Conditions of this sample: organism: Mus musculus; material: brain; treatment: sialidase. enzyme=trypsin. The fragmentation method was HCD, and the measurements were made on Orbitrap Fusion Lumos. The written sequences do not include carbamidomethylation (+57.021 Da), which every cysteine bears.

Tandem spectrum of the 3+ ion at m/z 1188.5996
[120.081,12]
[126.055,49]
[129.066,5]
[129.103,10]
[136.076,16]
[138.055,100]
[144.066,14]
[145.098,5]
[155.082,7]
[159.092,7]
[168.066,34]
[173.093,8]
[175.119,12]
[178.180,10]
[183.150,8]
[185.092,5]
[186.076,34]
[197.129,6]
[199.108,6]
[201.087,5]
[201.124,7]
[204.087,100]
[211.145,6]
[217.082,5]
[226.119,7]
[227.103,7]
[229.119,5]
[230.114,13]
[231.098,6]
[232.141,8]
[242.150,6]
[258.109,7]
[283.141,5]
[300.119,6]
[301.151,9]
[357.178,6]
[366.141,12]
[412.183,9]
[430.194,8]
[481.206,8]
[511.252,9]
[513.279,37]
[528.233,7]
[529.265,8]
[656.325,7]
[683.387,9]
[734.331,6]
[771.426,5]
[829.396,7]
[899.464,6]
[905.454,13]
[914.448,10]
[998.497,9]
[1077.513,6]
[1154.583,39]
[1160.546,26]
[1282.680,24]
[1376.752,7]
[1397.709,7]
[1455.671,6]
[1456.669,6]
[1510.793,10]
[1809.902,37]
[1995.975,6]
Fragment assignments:
a2+: 145.098
b2-H2O+: 155.082
imm(W): 159.092
b2+: 173.093
y1+: 175.119
b3+: 230.114
internal GAQ[Deamidated]: 258.109
b4-H2O+: 283.141
internal PSD: 300.119
b4+: 301.151
internal GAQ[Deamidated]V: 357.178
b5-H2O+: 412.183
b5+: 430.194
b6-H2O+: 511.252
y5+: 513.279
internal PSDLD: 528.233
b6+: 529.265
internal PSDLDK: 656.325
y7+: 683.387
y9+: 899.464
y18++: 905.454
y19++: 998.497
y12+: 1154.583
y13+: 1282.680
y14+: 1397.709
y15+: 1510.793
y18+: 1809.902
y19+: 1995.975
Peptide candidates:
* TAGAQ[Deamidated]VVLTDQELQLWPSDLDKPSASEGLPPGSR, probable
Modifications: deamidation on Q5
Molecular formula: C155H247N41O55
Precursor error: -0.6 ppm
Explained intensity: 37%
Cleavages seen: 15 of 33
Observed mass: 3562.777 Da